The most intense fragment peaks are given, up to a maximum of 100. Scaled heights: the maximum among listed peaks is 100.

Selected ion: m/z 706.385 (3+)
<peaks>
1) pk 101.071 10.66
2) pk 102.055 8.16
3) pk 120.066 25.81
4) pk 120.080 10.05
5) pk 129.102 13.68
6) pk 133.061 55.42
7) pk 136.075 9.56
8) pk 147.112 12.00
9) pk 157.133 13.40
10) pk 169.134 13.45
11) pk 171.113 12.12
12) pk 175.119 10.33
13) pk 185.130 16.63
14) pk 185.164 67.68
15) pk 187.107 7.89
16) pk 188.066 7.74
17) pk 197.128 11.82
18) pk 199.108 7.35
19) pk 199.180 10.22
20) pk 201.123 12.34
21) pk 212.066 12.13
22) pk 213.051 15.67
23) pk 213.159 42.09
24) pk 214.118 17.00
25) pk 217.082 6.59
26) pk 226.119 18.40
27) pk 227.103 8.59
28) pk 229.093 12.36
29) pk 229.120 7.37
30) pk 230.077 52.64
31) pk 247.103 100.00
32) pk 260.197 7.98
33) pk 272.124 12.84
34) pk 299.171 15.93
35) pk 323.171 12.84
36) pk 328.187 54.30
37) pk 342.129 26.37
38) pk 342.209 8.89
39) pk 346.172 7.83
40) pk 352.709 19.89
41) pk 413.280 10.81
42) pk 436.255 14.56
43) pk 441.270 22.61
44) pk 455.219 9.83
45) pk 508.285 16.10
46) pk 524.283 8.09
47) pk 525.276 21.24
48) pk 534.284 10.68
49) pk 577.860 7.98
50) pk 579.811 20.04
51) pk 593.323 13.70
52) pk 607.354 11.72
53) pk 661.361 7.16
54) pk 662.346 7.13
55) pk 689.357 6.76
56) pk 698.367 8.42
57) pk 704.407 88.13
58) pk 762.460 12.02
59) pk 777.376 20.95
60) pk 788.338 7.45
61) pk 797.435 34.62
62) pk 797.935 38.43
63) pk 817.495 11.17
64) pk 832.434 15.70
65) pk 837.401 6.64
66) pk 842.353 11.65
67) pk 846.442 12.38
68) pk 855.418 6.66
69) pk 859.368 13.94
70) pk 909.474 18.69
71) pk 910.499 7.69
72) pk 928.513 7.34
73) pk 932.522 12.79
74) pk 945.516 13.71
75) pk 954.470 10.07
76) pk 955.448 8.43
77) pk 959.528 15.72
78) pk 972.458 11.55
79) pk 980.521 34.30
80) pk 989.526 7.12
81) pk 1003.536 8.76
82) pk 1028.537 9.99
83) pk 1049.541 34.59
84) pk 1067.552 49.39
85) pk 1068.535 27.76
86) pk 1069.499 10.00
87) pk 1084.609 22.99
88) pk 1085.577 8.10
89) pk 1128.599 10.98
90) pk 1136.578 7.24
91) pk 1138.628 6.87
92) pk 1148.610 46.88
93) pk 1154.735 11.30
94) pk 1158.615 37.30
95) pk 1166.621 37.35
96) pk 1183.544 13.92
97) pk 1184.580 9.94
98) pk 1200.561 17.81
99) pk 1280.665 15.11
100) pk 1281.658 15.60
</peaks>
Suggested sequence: ALNPQPPQLPEDIPVGIYR - 0.99
Molecular formula: C97H153N25O28
Calculated mass: 2116.1317 Da
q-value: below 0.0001
Order taken from the database: A1-L2, P4-Q5, P6-Q8, P10-E11, G16-Y18
Annotated peaks:
| m/z | ion |
|---|---|
| 175.119 | y1 |
| 508.285 | y4 |
| 607.354 | y5 |
| 704.407 | y6 |
| 352.709 | y6(2+) |
| 817.495 | y7 |
| 932.522 | y8 |
| 1158.615 | y10 |
| 579.811 | y10(2+) |
| 797.435 | y14(2+) |
| 185.130 | b2 |
| 299.171 | b3 |
| 524.283 | b5 |
| 846.442 | b8 |
| 959.528 | b9 |
| 157.133 | a2 |
| 101.071 | Q immonium |
| 102.055 | E immonium |
| 136.075 | Y immonium |
| 797.935 | y14(2+) iso1 |
Probable second peptide in the scan: VLDLIAHM(+15.99)ASVNN (2+), giving y1 133.061, b2 213.159, y2 247.103, b3 328.187, y3 346.172, b4 441.270, y7 788.338, y8 859.368, y9 972.458, b9 980.521, b10 1067.552, b11 1166.621, y11 1200.561, b12 1280.665

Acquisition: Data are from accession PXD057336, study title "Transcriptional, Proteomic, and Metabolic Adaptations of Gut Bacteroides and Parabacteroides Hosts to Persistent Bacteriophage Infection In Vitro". Enzymatic digestion was performed using trypsin. Instrument: Orbitrap Exploris 480, HCD.